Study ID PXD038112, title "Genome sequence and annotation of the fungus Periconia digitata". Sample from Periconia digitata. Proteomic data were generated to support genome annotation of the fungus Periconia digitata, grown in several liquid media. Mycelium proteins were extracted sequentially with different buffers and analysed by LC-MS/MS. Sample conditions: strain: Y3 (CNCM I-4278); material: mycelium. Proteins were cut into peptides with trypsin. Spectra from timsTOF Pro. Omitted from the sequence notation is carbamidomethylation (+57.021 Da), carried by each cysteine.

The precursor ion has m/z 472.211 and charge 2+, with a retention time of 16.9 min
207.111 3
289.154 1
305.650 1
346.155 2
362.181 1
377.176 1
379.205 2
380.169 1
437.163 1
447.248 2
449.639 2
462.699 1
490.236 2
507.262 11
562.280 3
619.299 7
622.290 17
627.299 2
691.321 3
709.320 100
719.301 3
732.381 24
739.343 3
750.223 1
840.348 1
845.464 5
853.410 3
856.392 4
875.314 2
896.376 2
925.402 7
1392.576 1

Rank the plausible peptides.
SFSDQFGR - 99%

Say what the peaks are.
709.32 [y6], 622.29 [y5], 507.26 [y4], 856.39 [y7], 207.11 [a2], 379.21 [y3], 490.24 [y4-NH3], 346.16 [y6-H2O++], 362.18 [y3-NH3], 437.16 [b4]

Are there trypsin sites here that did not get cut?
None were missed.